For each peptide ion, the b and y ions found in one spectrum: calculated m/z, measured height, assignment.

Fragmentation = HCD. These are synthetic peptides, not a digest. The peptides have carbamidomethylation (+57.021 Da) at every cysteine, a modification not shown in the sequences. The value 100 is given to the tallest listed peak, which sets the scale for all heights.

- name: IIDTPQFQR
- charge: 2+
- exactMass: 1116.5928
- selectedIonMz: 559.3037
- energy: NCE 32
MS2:
	175.119; 9 y1
	227.175; 14 b2
	303.178; 2 y2
	338.182; 7 y5 2+
	342.202; 9 b3
	388.706; 2 y6 2+
	443.250; 3 b4
	450.246; 3 y3
	578.305; 3 y4
	675.357; 49 y5
	776.405; 32 y6
	891.432; 100 y7
	1004.516; 13 y8

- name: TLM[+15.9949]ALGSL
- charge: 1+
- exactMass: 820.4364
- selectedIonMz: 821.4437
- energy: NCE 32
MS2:
	215.139; 9 b2
	219.134; 5 y2
	362.174; 70 b3
	389.239; 6 y4
	433.212; 100 b4
	546.296; 14 b5
	603.317; 4 b6
	607.312; 6 y6

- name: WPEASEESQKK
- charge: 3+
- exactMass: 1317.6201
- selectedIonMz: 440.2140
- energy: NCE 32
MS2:
	147.113; 29 y1
	245.653; 11 y4 2+
	275.208; 27 y2
	284.139; 4 b2
	310.174; 5 y5 2+
	374.695; 4 y6 2+
	403.266; 7 y3
	413.182; 4 b3
	418.211; 15 y7 2+
	453.730; 25 y8 2+
	484.219; 2 b4
	490.298; 44 y4
	518.251; 13 y9 2+
	566.778; 100 y10 2+
	619.341; 31 y5
	700.294; 4 b6
	748.384; 18 y6
	835.416; 33 y7
	906.453; 58 y8
	1035.495; 27 y9

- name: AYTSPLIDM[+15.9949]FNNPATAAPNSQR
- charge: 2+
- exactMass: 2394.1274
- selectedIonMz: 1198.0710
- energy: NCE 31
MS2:
	175.119; 10 y1
	235.108; 10 b2
	303.178; 5 y2
	336.155; 5 b3
	390.210; 6 y3
	423.187; 3 b4
	504.252; 3 y4
	520.240; 2 b5
	601.305; 100 y5
	633.324; 6 b6
	672.342; 48 y6
	743.379; 25 y7
	746.408; 5 b7
	844.427; 26 y8
	915.464; 6 y9
	986.981; 7 y18 2+
	1008.471; 2 b9
	1012.517; 70 y10
	1126.560; 15 y11
	1155.539; 1 b10
	1162.552; 1 y21 2+
	1240.603; 17 y12
	1387.671; 10 y13
	1534.707; 5 y14
	1649.734; 10 y15
	1762.818; 3 y16
	1875.902; 2 y17
	1972.955; 2 y18

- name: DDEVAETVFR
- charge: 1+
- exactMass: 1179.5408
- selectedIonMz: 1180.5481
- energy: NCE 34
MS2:
	175.119; 59 y1
	231.061; 11 b2
	322.187; 15 y2
	360.104; 53 b3
	421.256; 10 y3
	459.172; 43 b4
	522.303; 57 y4
	530.209; 27 b5
	651.346; 6 y5
	659.252; 15 b6
	722.383; 8 y6
	760.300; 14 b7
	821.452; 36 y7
	859.368; 3 b8
	950.494; 100 y8
	1006.436; 2 b9
	1065.521; 61 y9

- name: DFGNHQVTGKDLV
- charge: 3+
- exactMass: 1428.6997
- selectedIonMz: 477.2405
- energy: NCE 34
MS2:
	118.086; 79 y1
	231.170; 66 y2
	263.103; 77 b2
	266.160; 1 y5 2+
	316.684; 9 y6 2+
	320.124; 7 b3
	346.197; 7 y3
	350.146; 3 b6 2+
	399.680; 2 b7 2+
	474.292; 23 y4
	498.777; 74 y9 2+
	531.314; 67 y5
	542.762; 19 b10 2+
	555.799; 10 y10 2+
	571.226; 12 b5
	584.309; 100 y11 2+
	600.276; 13 b11 2+
	632.361; 82 y6
	657.844; 5 y12 2+
	699.284; 20 b6
	731.430; 30 y7
	798.353; 5 b7
	859.488; 15 y8
	996.547; 2 y9

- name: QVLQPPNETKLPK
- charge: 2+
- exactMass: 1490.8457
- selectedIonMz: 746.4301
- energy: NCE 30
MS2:
	147.113; 5 y1
	228.134; 26 b2
	244.166; 26 y2
	341.218; 20 b3
	357.250; 3 y3
	463.769; 2 y8 2+
	469.277; 8 b4
	512.295; 27 y9 2+
	568.309; 3 b10 2+
	586.392; 3 y5
	632.867; 3 y11 2+
	682.401; 3 y12 2+
	926.531; 8 y8
	1023.583; 100 y9
	1135.611; 3 b10
	1151.642; 4 y10
	1248.695; 3 b11
	1264.726; 10 y11

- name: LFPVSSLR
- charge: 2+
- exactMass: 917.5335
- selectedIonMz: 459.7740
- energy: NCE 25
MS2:
	261.160; 12 b2
	329.698; 100 y6 2+
	403.232; 4 y7 2+
	462.267; 14 y4
	561.336; 5 y5
	658.388; 61 y6

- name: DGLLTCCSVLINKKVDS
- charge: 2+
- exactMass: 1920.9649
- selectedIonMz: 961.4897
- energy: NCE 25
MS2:
	286.140; 68 b3
	399.224; 17 b4
	448.240; 26 y4
	500.271; 20 b5
	576.335; 19 y5
	660.302; 6 b6
	690.378; 52 y6
	711.858; 11 y12 2+
	762.381; 46 y13 2+
	801.921; 17 b14 2+
	803.462; 28 y7
	818.923; 49 y14 2+
	851.455; 85 b15 2+
	903.976; 78 y16 2+
	908.968; 100 b16 2+
	916.546; 29 y8
	1006.433; 10 b9
	1102.647; 12 y10
	1119.517; 15 b10
	1422.708; 17 y12
	1523.756; 7 y13

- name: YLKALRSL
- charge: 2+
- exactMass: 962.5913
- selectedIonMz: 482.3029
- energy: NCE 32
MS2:
	132.102; 3 y1
	277.155; 7 b2
	344.229; 30 y6 2+
	373.240; 1 b6 2+
	375.235; 3 y3
	400.771; 11 y7 2+
	476.287; 3 b4
	488.319; 17 y4
	559.356; 78 y5
	687.451; 100 y6
	800.535; 14 y7

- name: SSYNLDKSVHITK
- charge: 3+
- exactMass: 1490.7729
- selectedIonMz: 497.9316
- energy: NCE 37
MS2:
	147.113; 23 y1
	175.071; 20 b2
	248.160; 39 y2
	249.655; 4 y4 2+
	361.245; 14 y3
	406.753; 6 y7 2+
	452.178; 2 b4
	464.267; 8 y8 2+
	498.303; 100 y4
	520.809; 10 y9 2+
	577.830; 15 y10 2+
	597.372; 7 y5
	659.362; 9 y11 2+
	684.404; 22 y6
	702.878; 3 y12 2+
	808.384; 2 b7
	812.499; 12 y7
	927.526; 20 y8
	1040.610; 8 y9
	1154.653; 4 y10

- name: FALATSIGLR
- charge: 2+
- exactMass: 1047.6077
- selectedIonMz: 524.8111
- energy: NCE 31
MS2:
	175.119; 9 y1
	219.113; 90 b2
	288.203; 2 y2
	323.698; 1 y6 2+
	332.197; 31 b3
	345.224; 14 y3
	403.234; 6 b4
	415.758; 3 y8 2+
	458.309; 11 y4
	504.282; 1 b5
	545.341; 31 y5
	646.388; 88 y6
	717.425; 100 y7
	830.509; 80 y8
	901.547; 19 y9

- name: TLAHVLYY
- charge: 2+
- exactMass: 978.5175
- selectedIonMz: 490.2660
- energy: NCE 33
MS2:
	182.081; 100 y1
	215.139; 9 b2
	261.655; 2 b5 2+
	345.145; 26 y2
	423.235; 46 b4
	522.303; 88 b5
	635.388; 66 b6
	694.356; 2 y5
	765.393; 6 y6
	798.451; 14 b7